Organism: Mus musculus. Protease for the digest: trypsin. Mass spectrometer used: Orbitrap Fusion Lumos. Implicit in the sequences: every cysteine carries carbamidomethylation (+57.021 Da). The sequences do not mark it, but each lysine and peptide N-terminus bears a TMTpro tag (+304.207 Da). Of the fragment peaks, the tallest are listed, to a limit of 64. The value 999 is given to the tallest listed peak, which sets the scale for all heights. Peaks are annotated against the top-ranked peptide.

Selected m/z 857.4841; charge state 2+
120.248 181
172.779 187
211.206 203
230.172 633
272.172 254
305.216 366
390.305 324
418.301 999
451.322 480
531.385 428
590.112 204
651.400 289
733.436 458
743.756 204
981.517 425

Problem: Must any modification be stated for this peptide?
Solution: No, nothing to report.

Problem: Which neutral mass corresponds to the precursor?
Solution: 1712.954 Da, where the mass equals 2 times (m/z − 1.00728).

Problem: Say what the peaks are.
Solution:
tag ion	305.22
a1	390.31
b1	418.30
y1	451.32
b2	531.39
y3	651.40
b4	733.44
y6	981.52

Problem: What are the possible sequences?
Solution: LLSDNTDEAK
Probability correct: 99%

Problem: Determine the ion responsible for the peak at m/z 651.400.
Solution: At m/z 651.400: y3, corresponding to the last 3 residues (EAK), charge 1+.